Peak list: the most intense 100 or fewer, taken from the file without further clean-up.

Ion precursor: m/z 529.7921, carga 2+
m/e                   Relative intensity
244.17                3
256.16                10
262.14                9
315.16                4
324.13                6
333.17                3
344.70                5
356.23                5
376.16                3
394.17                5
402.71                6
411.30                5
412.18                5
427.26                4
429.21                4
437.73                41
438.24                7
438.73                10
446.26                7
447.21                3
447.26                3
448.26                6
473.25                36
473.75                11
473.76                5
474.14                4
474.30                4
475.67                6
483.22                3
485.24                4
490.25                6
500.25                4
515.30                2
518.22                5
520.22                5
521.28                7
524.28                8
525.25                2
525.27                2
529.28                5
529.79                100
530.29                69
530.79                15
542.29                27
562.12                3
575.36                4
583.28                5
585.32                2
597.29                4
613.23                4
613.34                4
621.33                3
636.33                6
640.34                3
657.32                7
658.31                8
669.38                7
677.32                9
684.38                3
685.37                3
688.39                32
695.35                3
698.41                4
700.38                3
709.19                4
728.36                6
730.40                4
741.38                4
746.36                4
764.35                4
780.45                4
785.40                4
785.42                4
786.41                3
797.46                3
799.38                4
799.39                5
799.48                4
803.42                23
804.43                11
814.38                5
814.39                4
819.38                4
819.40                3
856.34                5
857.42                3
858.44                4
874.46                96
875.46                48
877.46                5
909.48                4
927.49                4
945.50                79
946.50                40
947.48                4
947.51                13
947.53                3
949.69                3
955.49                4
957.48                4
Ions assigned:
- 262.14: y2
- 446.26: y4
- 688.39: y6
- 344.70: y6++
- 803.42: y7
- 874.46: y8
- 437.73: y8++
- 945.50: y9
- 473.25: y9++
- 256.16: b3
- 485.24: b5
- 613.34: b6
- 797.46: b8
- 315.16: y3-H2O
- 785.42: y7-H2O
- 857.42: y8-NH3
- 429.21: y8-NH3++
- 927.49: y9-H2O
- 521.28: prec-NH3++
- 529.79: prec++
- 356.23: internal NKL
- 447.26: y4 isotope
- 473.75: y9++ isotope
- 530.29: prec++ isotope
- 530.79: prec++ 2nd isotope
- 875.46: y8 isotope
- 946.50: y9 isotope
- 947.51: y9 2nd isotope
Peptide: IAADNKLADK
Confidence in the match: confident, 99%
Not ruled out: none found
Chemical formula: C45H79N13O16 | Monoisotopic mass: 1057.5768 Da | Share of listed intensity explained: 66% | Bond coverage: 7 of 9 | Source protein: Immunoglobulin G-binding protein A (spa, P38507) | Residues: 437-446 | Species: Staphylococcus aureus | Precursor neutral mass: 1057.570 Da

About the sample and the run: Organism(s): Homo sapiens. Sample conditions: strain: HIEC-6; treatment: anti-Golm1 (GP73) antibody pull-down; extract: immunoprecipitation. The sample was digested using trypsin. The data come from Bruker Daltonics timsTOF series.